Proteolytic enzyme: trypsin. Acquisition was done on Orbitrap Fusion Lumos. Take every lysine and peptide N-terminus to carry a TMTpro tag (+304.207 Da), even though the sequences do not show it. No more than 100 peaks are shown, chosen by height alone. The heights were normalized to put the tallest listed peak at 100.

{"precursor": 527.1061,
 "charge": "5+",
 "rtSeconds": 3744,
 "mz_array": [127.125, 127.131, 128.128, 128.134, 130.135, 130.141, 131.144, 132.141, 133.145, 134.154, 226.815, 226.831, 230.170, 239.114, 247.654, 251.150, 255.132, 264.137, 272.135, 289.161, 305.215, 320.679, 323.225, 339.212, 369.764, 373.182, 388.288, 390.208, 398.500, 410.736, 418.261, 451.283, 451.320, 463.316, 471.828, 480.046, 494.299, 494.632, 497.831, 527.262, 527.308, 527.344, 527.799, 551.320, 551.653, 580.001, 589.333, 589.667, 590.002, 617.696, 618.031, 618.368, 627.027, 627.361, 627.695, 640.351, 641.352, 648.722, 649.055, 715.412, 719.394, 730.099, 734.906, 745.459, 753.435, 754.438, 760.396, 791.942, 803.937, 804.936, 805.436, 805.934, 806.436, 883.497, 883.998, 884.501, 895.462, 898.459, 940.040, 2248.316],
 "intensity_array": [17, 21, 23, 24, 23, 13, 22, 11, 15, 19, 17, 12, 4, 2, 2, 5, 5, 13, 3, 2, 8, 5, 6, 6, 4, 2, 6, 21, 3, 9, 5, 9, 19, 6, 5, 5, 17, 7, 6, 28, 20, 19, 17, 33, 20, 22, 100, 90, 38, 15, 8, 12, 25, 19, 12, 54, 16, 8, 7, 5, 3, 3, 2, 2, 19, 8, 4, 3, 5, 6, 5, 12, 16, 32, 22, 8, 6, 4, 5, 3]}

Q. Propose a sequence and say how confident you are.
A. RLMDKVENGNIILHTNR
Match confidence: confident, 99%
Close rivals: none found

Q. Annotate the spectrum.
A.
- 289.161: y2 +NR
- 390.208: y3 +T
- 264.137: y4^2 +H
- 640.351: y5 +L
- 320.679: y5^2
- 753.435: y6 +I
- 410.736: b4^2
- 418.261: b5^3 +K
- 451.283: b6^3 +V
- 494.299: b7^3 +E
- 551.320: b9^3 +NG
- 883.497: b10^2 +N
- 589.333: b10^3
- 940.040: b11^2 +I
- 627.027: b11^3
- 272.135: y2-17
- 373.182: y3-17
- 255.132: y4-18^2
- 618.368: b5-17^2
- 239.114: internal-HT
- 251.150: internal-LH
- 305.215: whole tag
- 127.125: reporter ion
- 127.131: reporter ion
- 128.128: reporter ion
- 128.134: reporter ion
- 130.135: reporter ion
- 130.141: reporter ion
- 131.144: reporter ion
- 132.141: reporter ion
- 133.145: reporter ion
- 134.154: reporter ion
- 494.632: b7^3 M+1
- 551.653: b9^3 M+1
- 589.667: b10^3 M+1
- 590.002: b10^3 M+2
- 627.361: b11^3 M+1
- 627.695: b11^3 M+2
- 641.352: y5 M+1
- 754.438: y6 M+1
- 883.998: b10^2 M+1
- 884.501: b10^2 M+2

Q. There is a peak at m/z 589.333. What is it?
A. The ion b10^3 gives the peak at m/z 589.333; it corresponds to the first 10 residues (RLMDKVENGN), charge 3+.

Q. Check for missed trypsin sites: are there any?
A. 2, on the C-terminal side of R1 and K5.

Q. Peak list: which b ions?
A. b4, b5, b6, b7, b9, b10 and b11.